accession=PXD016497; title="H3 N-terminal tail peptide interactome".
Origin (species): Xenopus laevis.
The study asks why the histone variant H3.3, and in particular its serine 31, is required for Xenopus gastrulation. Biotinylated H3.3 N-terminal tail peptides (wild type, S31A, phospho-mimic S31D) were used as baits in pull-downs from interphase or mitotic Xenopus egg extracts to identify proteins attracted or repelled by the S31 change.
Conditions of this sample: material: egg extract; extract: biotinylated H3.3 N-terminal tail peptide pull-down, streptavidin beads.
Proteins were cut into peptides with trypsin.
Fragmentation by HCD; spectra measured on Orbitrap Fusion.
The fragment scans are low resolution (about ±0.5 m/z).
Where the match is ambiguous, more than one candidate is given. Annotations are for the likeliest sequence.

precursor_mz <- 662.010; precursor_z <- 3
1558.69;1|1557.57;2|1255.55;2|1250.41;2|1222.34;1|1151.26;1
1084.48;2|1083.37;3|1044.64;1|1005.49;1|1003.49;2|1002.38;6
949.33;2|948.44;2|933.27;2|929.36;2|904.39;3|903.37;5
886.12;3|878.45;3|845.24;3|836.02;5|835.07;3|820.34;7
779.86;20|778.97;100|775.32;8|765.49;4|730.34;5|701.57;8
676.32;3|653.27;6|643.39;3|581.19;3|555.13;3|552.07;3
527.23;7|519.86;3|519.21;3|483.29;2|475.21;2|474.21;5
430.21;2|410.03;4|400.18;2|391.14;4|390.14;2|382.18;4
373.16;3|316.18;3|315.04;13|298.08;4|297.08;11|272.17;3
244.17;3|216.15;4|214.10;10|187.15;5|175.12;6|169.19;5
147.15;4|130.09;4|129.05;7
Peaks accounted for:
m/z 175.12: y1
m/z 214.10: b2
m/z 297.08: b3-18
m/z 315.04: b3
m/z 474.21: y4
m/z 475.21: y4 13C
m/z 730.34: y14^2+
m/z 775.32: y7
m/z 778.97: y15^2+
m/z 820.34: b16^2+
m/z 886.12: y17^2+
m/z 903.37: y8
m/z 904.39: y8 13C
m/z 1002.38: y9
m/z 1003.49: y9 13C
m/z 1255.55: y12
ID: VNTIPGFD[-18.0106]GVVKDADEAVR (highly likely)
Molecular formula: C87H138N24O29; Calculated mass: 1983.0062 Da; Bond coverage: 11 of 18; Taxon: Xenopus laevis